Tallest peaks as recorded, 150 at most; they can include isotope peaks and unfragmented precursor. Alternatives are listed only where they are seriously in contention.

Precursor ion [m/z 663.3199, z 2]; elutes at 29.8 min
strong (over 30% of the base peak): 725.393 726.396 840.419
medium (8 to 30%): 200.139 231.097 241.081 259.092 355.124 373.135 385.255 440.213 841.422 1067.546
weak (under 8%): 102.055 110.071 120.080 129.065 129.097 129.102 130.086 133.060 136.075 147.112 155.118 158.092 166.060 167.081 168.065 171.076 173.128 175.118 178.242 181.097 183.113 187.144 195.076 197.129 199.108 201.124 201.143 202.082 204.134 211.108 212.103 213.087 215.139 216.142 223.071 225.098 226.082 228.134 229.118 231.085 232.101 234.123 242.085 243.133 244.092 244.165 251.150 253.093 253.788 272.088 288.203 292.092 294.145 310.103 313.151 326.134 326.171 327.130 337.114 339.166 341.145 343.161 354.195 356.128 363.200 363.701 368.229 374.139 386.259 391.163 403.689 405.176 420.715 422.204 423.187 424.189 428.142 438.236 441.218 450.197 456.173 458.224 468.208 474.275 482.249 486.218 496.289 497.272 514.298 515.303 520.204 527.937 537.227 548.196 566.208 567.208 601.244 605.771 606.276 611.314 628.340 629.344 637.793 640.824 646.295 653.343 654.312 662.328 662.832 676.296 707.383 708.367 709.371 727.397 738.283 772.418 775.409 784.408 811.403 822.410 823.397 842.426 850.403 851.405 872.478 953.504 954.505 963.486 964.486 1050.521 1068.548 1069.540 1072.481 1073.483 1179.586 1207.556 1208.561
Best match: EENIDPNEPLR
Confidence in the match: confident, 99%
Mods: none
Chemical formula: C55H88N16O22
Theoretical neutral mass: 1324.6259 Da
Mass error: -0.5 ppm
Intensity explained: 81%
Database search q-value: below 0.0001
Precursor neutral mass: 1324.625 Da
Order not shown by the fragments: none
Identified fragments: 175.118 = y1, 288.203 = y2, 385.255 = y3, 514.298 = y4, 628.340 = y5, 725.393 = y6, 363.200 = y6++, 840.419 = y7, 420.715 = y7++, 953.504 = y8, 1067.546 = y9, 259.092 = b2, 373.135 = b3, 486.218 = b4, 601.244 = b5, 158.092 = y1-NH3, 368.229 = y3-NH3, 496.289 = y4-H2O, 497.272 = y4-NH3, 611.314 = y5-NH3, 707.383 = y6-H2O, 708.367 = y6-NH3, 354.195 = y6-H2O++, 822.410 = y7-H2O, 823.397 = y7-NH3, 1050.521 = y9-NH3, 241.081 = b2-H2O, 355.124 = b3-H2O, 468.208 = b4-H2O, 102.055 = a1, 231.097 = a2, 458.224 = a4, 654.312 = precursor-H2O++, 200.139 = internal-NI-CO, 201.124 = internal-ID-CO, 212.103 = internal-PN, 213.087 = internal-DP, 226.082 = internal-EN-H2O, 228.134 = internal-NI, 229.118 = internal-ID, 244.092 = internal-EN, 326.171 = internal-IDP, 327.130 = internal-DPN, 341.145 = internal-PNE, 343.161 = internal-NID, 440.213 = internal-NIDP, 456.173 = internal-DPNE, 201.143 = internal-NI-CO isotope, 232.101 = a2 isotope, 242.085 = b2-H2O isotope, 356.128 = b3-H2O isotope, 363.701 = y6++ isotope, 374.139 = b3 isotope, 386.259 = y3 isotope, 441.218 = internal-NIDP isotope, 515.303 = y4 isotope, 629.344 = y5 isotope, 709.371 = y6-NH3 isotope, 726.396 = y6 isotope, 727.397 = y6 2nd isotope, 841.422 = y7 isotope, 842.426 = y7 2nd isotope, 954.505 = y8 isotope, 1068.548 = y9 isotope

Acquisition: Sample source (organism): Prevotella intermedia ATCC 25611 = DSM 20706. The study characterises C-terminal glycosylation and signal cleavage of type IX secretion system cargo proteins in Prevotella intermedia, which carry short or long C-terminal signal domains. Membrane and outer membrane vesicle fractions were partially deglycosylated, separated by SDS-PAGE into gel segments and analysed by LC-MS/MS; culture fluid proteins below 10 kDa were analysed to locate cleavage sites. Sample details: strain: ATCC 25611; medium: brain-heart infusion and tryptic soy broth with hemin, vitamin K and cysteine; time: 24 h growth. Protease: trypsin. MS used: Orbitrap Fusion Lumos.